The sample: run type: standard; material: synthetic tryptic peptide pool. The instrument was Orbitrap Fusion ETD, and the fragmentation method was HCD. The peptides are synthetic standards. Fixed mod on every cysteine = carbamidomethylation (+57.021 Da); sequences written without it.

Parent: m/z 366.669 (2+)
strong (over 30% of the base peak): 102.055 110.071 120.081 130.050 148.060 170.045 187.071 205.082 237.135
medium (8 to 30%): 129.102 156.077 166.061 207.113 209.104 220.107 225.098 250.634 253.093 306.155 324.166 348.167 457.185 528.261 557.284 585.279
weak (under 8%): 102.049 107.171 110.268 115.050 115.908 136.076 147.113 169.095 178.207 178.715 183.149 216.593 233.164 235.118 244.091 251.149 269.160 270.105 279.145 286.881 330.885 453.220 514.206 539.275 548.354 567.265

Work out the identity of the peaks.
148.060 [y1 +E], 205.082 [y2 +G], 237.135 [b2 +VH], 324.166 [b3 +S], 528.261 [b5 +FG], 585.279 [b6 +G], 130.050 [y1-H2O], 187.071 [y2-H2O], 244.091 [y3-H2O], 306.155 [b3-H2O], 567.265 [b6-H2O], 557.284 [a6], 115.050 [internal GG], 225.098 [internal HS], 102.055 [Imm-E], 110.071 [Imm-H], 120.081 [Imm-F]

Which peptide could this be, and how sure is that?
- VHSFGGE | confident